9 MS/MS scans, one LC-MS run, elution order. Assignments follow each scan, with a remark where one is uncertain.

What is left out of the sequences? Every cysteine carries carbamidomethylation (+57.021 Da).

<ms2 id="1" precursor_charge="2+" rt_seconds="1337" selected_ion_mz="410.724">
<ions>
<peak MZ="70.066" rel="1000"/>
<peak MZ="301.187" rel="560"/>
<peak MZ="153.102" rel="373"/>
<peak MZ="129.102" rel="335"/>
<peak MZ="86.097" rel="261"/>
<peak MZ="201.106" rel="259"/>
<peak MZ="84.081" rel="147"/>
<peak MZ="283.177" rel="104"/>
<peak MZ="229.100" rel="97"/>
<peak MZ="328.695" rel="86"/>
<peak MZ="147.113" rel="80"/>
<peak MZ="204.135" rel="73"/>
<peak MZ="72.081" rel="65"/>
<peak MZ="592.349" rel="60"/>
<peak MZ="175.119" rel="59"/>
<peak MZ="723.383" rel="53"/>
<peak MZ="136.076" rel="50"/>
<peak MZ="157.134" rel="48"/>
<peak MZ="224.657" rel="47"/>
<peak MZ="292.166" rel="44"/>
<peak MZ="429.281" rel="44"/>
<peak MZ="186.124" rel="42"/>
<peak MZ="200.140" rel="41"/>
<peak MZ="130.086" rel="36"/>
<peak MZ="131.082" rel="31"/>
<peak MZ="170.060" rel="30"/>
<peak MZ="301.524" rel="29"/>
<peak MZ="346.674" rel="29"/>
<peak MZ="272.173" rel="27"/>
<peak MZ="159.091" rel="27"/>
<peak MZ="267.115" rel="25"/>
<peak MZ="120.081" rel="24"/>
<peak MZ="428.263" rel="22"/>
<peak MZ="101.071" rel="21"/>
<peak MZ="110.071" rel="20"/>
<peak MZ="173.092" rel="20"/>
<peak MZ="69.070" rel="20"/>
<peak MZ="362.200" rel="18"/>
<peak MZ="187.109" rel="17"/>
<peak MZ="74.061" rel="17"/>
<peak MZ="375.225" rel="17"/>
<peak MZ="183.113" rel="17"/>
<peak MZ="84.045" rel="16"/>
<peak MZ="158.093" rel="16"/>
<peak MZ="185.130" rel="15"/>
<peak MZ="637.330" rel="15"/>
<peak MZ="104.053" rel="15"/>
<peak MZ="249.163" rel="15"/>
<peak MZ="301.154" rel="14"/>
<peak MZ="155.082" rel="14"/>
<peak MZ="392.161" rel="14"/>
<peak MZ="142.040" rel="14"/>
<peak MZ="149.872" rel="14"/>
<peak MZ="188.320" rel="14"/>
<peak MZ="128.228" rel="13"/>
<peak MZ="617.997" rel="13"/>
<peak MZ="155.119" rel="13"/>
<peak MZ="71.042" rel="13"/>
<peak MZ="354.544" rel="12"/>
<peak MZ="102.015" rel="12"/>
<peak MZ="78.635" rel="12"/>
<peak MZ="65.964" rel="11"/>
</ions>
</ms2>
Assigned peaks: nothing assigned
Possible peptides: none found

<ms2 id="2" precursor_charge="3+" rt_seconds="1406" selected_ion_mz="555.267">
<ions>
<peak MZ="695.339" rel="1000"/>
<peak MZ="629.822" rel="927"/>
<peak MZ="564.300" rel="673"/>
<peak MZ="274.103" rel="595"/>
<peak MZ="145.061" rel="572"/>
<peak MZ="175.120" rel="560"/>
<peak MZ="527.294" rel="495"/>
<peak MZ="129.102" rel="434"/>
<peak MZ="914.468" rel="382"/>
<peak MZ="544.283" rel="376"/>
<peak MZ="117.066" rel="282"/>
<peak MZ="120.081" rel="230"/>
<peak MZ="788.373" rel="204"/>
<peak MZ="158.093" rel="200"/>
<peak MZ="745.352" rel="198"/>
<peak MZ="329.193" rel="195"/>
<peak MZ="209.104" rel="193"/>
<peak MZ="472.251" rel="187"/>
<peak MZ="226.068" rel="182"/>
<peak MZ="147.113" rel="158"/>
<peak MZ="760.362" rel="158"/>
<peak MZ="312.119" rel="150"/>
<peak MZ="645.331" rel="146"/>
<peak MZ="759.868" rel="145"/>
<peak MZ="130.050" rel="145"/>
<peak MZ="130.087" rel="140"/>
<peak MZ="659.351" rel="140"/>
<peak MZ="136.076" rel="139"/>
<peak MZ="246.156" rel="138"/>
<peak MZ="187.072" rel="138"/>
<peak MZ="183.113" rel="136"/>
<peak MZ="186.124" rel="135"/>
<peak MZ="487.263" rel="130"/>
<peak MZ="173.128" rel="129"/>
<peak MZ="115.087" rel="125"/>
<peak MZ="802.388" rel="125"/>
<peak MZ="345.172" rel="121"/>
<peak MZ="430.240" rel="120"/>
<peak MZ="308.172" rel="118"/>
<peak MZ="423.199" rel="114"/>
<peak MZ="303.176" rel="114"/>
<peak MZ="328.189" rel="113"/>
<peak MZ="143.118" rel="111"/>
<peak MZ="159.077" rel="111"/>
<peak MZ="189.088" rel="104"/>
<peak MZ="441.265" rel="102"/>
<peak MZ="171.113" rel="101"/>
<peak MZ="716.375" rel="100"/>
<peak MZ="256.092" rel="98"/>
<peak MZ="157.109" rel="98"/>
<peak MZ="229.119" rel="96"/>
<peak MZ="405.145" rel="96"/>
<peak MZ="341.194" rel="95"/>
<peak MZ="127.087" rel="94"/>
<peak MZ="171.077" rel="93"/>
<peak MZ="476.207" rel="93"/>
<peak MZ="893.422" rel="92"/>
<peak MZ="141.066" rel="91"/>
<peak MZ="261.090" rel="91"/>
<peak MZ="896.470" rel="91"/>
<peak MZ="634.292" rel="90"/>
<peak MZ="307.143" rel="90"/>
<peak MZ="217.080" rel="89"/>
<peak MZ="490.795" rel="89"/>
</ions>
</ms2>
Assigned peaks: nothing assigned
Possible peptides: not identified

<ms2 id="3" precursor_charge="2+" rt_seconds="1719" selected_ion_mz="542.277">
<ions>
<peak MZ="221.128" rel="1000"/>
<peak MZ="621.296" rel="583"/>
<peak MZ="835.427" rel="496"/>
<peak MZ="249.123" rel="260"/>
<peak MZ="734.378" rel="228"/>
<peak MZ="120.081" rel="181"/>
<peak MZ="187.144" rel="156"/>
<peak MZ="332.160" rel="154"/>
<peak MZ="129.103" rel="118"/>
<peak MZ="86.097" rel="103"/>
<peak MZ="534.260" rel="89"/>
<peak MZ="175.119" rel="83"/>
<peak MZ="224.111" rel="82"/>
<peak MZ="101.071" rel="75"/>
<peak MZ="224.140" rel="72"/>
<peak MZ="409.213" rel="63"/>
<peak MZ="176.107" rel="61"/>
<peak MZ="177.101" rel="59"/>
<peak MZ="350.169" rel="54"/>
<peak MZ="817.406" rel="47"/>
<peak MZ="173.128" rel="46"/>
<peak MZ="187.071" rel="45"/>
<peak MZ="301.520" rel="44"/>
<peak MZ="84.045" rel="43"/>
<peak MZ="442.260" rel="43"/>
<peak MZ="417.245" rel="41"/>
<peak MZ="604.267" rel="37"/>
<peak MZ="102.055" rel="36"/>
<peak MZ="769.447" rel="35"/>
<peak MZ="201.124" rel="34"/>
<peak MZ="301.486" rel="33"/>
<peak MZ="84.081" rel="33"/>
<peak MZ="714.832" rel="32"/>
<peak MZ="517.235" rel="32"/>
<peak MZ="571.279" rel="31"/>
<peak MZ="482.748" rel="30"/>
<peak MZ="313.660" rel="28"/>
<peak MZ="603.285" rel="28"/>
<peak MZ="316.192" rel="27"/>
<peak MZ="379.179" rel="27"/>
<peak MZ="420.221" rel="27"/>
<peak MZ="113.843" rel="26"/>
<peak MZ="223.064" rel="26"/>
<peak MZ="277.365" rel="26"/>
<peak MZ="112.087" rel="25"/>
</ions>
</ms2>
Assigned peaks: nothing assigned
Possible peptides: not identified

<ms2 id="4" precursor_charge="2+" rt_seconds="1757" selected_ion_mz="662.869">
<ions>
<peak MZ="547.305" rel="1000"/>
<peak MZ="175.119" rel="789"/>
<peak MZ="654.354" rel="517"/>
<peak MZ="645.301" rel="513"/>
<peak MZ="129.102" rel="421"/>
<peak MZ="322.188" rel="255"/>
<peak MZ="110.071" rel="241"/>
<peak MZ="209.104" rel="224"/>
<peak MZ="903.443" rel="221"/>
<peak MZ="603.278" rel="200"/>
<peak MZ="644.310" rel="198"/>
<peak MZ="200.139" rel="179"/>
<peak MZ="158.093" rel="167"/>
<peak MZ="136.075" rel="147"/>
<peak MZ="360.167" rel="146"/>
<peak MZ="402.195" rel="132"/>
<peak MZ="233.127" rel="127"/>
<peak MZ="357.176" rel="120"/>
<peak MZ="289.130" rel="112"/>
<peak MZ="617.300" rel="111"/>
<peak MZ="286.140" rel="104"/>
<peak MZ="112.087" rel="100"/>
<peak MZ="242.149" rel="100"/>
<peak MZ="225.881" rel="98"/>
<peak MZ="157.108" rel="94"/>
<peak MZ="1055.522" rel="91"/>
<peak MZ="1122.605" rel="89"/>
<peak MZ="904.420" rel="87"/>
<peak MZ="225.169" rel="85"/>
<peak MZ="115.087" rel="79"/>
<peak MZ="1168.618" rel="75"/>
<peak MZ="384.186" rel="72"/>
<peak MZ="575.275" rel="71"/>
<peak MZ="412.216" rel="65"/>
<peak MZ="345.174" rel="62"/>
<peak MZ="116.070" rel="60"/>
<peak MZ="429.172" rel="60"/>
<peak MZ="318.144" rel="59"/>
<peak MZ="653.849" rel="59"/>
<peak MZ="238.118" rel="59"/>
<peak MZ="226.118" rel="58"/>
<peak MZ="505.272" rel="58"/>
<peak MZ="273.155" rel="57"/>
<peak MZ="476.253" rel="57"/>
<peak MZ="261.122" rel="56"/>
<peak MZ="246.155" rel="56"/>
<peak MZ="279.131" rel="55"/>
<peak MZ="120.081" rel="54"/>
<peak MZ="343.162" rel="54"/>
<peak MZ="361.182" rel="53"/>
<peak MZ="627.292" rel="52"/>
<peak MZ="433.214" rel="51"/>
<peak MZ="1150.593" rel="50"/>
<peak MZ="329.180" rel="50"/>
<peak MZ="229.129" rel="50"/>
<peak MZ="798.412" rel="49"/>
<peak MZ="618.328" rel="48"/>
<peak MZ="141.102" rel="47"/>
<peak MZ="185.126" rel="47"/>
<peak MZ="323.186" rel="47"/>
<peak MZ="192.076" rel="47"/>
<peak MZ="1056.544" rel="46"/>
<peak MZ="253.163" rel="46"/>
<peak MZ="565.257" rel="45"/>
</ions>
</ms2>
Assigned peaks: y1 +R 175.119, y2 +A 246.155, y9 798.412, y11 +WA 1055.522, y12 +L 1168.618, b9++ 476.253, b12 +GAA 1150.593, y1-H2O 157.108, y1-NH3 158.093, y2-NH3 229.129, b2-NH3 253.163, a12 1122.605, prec-H2O++ 653.849, prec-NH3++ 654.354, internal AGP 226.118, Imm-R-NH3 112.087
Possible peptides:
#1 RLWAAGPQAGAAR - 80%

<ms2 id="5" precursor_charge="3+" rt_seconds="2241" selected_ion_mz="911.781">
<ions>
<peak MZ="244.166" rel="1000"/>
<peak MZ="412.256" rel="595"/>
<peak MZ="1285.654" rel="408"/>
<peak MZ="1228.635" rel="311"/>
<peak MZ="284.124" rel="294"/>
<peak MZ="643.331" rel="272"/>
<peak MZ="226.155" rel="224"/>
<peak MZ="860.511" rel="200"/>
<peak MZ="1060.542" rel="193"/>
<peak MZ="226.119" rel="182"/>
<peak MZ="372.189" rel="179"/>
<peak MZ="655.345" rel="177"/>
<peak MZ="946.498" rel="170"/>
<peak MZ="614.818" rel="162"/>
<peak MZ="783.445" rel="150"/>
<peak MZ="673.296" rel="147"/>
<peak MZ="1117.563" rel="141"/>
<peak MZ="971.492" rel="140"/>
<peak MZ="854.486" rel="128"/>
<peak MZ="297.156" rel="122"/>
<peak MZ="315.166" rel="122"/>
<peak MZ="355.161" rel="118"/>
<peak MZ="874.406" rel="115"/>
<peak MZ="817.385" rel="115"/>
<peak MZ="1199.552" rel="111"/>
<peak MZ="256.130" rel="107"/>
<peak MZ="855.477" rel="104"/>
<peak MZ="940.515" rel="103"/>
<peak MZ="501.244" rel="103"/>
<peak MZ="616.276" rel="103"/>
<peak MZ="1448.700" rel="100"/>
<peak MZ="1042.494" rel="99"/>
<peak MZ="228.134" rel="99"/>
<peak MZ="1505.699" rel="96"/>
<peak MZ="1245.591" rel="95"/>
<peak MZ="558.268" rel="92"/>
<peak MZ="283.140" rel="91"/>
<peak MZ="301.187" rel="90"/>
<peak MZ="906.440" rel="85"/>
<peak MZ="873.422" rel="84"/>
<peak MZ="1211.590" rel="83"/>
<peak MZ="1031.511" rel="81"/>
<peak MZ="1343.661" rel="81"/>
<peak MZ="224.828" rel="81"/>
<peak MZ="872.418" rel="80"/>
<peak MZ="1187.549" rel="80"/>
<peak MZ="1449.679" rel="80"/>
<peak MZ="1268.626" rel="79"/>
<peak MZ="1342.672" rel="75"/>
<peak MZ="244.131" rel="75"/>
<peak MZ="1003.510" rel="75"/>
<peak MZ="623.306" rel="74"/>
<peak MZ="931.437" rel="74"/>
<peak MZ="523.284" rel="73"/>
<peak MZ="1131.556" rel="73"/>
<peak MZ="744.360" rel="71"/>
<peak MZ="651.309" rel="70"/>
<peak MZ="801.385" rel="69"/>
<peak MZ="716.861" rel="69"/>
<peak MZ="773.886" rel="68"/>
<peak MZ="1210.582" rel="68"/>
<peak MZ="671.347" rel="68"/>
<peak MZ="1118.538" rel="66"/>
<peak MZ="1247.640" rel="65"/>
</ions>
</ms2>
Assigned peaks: nothing assigned
Possible peptides: none found

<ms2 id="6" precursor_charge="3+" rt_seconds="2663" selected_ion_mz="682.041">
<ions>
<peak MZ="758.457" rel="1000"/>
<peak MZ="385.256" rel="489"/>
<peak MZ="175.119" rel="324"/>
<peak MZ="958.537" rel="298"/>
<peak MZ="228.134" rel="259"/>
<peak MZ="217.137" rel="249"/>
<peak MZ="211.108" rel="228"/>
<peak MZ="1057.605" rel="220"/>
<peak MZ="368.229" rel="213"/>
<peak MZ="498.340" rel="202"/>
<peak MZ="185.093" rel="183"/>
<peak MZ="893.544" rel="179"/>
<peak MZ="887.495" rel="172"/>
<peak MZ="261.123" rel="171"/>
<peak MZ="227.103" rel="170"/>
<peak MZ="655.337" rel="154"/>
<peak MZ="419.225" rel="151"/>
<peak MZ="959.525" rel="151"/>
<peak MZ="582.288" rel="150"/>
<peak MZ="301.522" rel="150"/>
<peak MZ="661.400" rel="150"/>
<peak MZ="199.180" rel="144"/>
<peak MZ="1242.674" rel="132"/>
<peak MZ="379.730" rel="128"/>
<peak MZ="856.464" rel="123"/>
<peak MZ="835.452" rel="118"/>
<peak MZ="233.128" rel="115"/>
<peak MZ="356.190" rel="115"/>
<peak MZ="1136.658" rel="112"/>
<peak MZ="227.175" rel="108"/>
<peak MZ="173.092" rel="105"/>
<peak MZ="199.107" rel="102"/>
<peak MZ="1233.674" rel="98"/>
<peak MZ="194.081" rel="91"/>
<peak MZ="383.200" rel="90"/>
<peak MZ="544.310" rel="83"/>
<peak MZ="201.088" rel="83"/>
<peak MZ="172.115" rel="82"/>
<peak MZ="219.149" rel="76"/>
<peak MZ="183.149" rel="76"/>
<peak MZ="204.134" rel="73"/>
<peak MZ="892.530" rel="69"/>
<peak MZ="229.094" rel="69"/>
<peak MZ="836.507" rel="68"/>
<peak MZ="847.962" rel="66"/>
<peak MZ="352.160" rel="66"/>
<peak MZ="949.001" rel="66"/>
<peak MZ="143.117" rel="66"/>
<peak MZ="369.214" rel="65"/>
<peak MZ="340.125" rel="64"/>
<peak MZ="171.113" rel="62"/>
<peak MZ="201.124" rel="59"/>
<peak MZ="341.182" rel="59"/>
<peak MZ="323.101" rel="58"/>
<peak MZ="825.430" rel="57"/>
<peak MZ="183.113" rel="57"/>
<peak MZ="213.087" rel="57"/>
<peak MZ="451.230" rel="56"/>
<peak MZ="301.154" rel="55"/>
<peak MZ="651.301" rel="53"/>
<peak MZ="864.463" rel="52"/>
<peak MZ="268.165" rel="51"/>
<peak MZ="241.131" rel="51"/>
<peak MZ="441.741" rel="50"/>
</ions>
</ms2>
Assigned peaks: nothing assigned
Possible peptides: no peptide assigned

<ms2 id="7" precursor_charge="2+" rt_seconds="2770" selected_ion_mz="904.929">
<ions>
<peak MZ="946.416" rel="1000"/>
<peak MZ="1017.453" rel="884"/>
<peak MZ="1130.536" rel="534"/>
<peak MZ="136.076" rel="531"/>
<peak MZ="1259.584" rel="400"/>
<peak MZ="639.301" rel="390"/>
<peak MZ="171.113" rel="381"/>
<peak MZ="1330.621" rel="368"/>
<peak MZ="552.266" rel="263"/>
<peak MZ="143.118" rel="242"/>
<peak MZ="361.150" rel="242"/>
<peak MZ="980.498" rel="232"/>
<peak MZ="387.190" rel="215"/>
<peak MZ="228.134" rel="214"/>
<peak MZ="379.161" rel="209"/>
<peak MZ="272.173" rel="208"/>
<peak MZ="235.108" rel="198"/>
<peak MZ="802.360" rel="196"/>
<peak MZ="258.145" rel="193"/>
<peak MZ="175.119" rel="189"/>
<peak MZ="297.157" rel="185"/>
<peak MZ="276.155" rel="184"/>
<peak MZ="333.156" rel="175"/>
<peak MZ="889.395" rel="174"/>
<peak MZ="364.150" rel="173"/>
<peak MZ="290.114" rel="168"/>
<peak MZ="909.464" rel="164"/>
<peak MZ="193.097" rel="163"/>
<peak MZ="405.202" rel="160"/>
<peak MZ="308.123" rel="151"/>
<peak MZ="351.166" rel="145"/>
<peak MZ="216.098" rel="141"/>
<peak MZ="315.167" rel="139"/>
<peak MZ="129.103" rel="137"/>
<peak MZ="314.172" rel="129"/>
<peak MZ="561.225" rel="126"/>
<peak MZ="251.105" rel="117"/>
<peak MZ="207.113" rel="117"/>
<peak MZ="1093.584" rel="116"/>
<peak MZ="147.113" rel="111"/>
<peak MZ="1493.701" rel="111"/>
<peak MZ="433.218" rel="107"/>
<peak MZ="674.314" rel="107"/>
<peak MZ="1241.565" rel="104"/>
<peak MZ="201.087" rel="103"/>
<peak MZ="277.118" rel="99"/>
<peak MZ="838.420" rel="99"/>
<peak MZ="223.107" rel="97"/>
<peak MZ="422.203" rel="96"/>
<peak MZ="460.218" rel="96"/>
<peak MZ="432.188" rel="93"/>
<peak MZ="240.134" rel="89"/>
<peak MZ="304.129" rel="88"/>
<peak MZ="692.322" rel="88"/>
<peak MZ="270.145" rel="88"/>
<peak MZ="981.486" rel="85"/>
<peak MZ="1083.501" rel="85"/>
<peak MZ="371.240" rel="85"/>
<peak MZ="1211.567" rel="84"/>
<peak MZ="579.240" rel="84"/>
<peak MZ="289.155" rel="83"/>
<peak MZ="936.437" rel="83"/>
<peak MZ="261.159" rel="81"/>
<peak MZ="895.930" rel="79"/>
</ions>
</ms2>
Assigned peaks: y1 +K 147.113, y2 +E 276.155, y3 +E 405.202, y4 +F 552.266, y5 +S 639.301, y6 +Y 802.360, y7 +S 889.395, y8 +G 946.416, y9 +A 1017.453, y10 +L 1130.536, y11 +E 1259.584, y12 +A 1330.621, b2 +VA 171.113, b3 +G 228.134, b4 +S 315.167, y1-H2O 129.103, y2-H2O 258.145, y3-H2O 387.190, y11-H2O 1241.565, b4-H2O 297.157, b5-H2O 460.218, a2 143.118, internal AE 201.087, internal YA-CO 207.113, internal AGS 216.098, internal SY-CO 223.107, internal YA 235.108, internal SY 251.105, internal FE 277.118, internal GSY-H2O 290.114, internal GSY 308.123, internal AEL 314.172, internal YAE 364.150, internal AGSY 379.161, Imm-Y 136.076
Possible peptides:
#1 VAGSYAELAGSYSFEEK as its M+1 isotope - 90%

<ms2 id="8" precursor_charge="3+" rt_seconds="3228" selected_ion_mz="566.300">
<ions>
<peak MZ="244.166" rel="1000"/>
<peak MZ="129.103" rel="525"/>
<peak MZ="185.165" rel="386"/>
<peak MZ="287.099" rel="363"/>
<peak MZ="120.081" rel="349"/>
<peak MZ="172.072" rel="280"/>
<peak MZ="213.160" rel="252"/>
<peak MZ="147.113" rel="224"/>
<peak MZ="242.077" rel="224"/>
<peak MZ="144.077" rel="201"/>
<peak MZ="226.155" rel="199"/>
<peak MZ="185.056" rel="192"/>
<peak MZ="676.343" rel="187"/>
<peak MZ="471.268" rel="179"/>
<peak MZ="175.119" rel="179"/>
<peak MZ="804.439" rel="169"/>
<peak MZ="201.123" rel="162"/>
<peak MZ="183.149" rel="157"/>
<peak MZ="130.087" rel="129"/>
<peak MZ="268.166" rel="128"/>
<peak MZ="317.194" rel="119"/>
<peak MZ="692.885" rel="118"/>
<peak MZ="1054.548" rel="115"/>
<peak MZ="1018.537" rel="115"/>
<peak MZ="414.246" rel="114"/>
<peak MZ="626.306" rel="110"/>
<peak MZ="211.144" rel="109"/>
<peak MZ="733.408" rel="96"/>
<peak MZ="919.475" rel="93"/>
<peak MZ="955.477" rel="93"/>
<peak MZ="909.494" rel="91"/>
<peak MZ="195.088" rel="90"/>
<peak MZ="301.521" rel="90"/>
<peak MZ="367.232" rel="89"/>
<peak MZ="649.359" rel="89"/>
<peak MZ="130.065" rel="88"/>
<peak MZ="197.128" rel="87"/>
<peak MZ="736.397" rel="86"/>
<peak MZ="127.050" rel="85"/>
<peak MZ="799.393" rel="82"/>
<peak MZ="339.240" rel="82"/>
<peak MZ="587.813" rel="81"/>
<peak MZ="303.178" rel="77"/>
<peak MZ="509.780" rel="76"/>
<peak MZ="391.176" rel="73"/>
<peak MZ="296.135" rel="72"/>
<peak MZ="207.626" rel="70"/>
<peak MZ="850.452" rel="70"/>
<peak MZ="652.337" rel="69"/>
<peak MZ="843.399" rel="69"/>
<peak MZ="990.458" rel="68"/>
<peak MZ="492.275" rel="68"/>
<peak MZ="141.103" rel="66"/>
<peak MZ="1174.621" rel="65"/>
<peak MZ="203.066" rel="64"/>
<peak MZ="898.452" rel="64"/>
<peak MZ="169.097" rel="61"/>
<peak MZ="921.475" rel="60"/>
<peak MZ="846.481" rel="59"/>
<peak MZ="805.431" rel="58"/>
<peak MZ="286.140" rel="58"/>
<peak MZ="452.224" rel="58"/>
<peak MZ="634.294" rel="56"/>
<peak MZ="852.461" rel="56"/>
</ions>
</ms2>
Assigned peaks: nothing assigned
Possible peptides: no confident match

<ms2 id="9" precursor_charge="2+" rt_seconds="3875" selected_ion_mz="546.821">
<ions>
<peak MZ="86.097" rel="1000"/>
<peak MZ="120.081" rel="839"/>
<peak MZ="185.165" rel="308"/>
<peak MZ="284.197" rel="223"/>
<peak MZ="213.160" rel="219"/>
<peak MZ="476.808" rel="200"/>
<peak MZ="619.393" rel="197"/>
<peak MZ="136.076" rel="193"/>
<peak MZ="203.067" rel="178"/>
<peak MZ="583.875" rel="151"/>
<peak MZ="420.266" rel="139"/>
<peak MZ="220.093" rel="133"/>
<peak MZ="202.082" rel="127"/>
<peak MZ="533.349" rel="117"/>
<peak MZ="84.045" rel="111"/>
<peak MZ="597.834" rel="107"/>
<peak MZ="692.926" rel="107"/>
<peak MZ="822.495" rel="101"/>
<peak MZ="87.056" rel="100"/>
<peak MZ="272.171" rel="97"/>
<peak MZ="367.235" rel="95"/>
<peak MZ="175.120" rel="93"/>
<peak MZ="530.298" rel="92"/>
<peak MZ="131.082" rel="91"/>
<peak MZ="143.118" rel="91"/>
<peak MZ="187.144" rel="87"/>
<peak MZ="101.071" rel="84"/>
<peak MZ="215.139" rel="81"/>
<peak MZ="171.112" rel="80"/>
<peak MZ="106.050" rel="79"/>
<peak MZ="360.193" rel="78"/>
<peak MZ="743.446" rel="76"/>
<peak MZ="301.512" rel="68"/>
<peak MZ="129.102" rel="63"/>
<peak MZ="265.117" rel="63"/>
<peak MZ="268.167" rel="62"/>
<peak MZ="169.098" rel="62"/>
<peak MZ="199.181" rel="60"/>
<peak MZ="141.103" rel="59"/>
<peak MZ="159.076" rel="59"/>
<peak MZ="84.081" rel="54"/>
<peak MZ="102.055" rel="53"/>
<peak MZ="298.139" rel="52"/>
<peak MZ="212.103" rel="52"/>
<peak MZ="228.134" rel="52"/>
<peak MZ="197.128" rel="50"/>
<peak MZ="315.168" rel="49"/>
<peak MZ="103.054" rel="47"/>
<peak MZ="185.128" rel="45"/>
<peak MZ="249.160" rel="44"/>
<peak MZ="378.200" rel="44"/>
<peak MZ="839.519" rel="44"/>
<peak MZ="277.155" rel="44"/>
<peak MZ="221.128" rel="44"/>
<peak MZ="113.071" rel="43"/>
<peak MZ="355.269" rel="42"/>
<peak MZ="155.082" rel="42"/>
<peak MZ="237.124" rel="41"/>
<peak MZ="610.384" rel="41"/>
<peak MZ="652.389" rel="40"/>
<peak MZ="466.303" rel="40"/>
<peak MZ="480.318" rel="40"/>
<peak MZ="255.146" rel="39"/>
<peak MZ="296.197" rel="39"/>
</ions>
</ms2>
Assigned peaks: y1 +S 106.050, y2 +N 220.093, b2 +VL 213.160, b3 +A 284.197, y2-H2O 202.082, y2-NH3 203.067, y3-H2O 315.168, a2 185.165, internal LTY-H2O 360.193, internal LTY 378.200, Imm-L/I 86.097, Imm-N 87.056, Imm-Y 136.076
Possible peptides:
#1 VLAVLTYLNS - 50%

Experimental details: The biological source of the sample is Streptomyces peucetius subsp. caesius. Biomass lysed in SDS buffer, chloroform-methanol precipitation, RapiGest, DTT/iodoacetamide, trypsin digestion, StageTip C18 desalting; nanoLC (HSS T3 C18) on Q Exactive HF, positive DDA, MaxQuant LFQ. The digesting enzyme was trypsin. The spectra come from Q Exactive HF, and fragmentation was by HCD.